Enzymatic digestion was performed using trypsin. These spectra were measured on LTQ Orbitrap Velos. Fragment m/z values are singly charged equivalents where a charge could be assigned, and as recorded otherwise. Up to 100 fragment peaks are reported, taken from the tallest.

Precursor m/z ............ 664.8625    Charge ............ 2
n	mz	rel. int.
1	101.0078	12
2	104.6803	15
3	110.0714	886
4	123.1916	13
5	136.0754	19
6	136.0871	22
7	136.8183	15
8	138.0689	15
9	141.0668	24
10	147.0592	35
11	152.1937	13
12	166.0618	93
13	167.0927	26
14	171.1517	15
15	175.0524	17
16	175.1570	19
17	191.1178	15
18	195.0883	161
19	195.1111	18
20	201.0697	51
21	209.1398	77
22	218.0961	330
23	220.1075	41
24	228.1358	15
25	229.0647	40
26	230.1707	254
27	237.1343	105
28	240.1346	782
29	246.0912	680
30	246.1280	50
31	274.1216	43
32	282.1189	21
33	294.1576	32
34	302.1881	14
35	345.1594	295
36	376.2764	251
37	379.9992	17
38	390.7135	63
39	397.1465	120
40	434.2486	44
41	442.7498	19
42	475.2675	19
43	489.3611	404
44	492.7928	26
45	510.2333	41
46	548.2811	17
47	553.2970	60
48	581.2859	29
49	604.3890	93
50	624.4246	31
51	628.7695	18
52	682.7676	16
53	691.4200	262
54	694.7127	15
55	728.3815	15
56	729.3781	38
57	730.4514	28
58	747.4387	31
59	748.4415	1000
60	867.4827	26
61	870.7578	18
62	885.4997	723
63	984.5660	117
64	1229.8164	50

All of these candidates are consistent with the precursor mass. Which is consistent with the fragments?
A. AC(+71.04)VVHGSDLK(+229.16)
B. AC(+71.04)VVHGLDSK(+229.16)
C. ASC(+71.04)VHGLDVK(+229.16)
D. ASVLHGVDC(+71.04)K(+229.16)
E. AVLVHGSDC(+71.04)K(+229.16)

Answer: A
b and y ions matched in the spectrum: 11 for A, 9 for B, 1 for C, 1 for D and 1 for E.

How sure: almost certain, 99%
Marked peaks:
y5	748.4415
imm. H	110.0714
y6	885.4997
b2	246.0912
y2	489.3611
a2	218.0961
b3	345.1594
y4	691.4200
cleaved tag	230.1707
y1	376.2764
int(HG)	195.0883
int(HGSD)	397.1465
y7	984.5660
int(VH)	237.1343
y3	604.3890
int(VH-CO)	209.1398
int(C(+71.04)V-CO)	246.1280
y6-H2O^2+	434.2486
int(C(+71.04)V)	274.1216
int(VHG)	294.1576
b5	581.2859
int(HG-CO)	167.0927
y7^2+	492.7928
y6-H2O	867.4827
int(HGS)	282.1189